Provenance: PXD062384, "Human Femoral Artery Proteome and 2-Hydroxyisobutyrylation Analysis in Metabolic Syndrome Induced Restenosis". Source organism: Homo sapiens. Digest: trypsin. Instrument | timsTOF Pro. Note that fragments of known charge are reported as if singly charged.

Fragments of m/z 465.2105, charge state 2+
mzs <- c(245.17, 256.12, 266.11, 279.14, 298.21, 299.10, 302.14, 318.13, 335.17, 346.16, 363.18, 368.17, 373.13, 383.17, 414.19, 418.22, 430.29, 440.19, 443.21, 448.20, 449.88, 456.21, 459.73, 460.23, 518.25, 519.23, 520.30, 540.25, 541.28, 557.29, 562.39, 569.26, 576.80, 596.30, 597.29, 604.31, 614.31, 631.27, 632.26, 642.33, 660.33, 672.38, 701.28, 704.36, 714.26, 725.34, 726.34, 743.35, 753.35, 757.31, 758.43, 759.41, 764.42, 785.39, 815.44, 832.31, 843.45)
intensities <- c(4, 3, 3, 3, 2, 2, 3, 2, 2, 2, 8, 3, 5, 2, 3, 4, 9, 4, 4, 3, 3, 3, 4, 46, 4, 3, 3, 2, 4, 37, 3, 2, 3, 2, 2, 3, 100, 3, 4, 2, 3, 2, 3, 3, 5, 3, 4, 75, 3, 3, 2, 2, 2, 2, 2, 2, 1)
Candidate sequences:
* GEEGPPGMR - very high, 99%
Monoisotopic mass: 928.4073 Da; Precursor error: -0.9 ppm; Explained intensity: 69%; Bonds covered: 5 of 8; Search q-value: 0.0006; Source protein: Collagen alpha-1(XVI) chain (COL16A1, Q07092); Protein's organism: Homo sapiens
Peak identities:
  279.14 y5++
  346.16 y3-NH3+
  363.18 y3+
  373.13 b4+
  383.17 internal-PPGM
  443.21 y4-NH3+
  456.21 precursor-H2O++
  460.23 y4+
  540.25 y5-NH3+
  557.29 y5+
  597.29 y6-NH3+
  614.31 y6+
  725.34 y7-H2O+
  743.35 y7+